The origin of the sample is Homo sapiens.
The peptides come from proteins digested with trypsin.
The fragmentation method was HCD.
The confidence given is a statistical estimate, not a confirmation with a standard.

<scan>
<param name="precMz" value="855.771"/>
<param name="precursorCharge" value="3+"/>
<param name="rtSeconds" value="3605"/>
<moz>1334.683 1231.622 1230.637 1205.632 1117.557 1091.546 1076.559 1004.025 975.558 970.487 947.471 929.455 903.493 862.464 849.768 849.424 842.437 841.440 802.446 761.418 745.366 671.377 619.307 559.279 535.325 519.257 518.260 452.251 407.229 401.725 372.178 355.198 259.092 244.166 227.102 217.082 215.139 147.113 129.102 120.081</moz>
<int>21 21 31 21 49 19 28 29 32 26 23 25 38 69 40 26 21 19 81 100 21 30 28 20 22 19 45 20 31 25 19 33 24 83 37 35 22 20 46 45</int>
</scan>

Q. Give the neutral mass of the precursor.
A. The calculation (m/z − 1.00728) × 3 returns 2564.291 Da.

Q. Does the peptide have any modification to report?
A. Yes. To report: acetylation on the N-terminus.

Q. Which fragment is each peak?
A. 120.081 = Imm-F; 129.102 = y1-H2O; 147.113 = y1; 215.139 = TL internal; 227.102 = PE internal; 244.166 = y2; 259.092 = b2; 355.198 = PEK internal; 372.178 = IEE internal; 407.229 = y3; 518.260 = PEKY internal; 535.325 = y4; 745.366 = b12^2; 761.418 = y6; 842.437 = b7; 849.768 = parent-H2O^3; 862.464 = y7; 975.558 = y8; 1205.632 = y10; 1231.622 = b10; 1334.683 = y11

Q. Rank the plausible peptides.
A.
* [Acetyl]-TDVNKIEEFLEETLTPEKYPK (confident)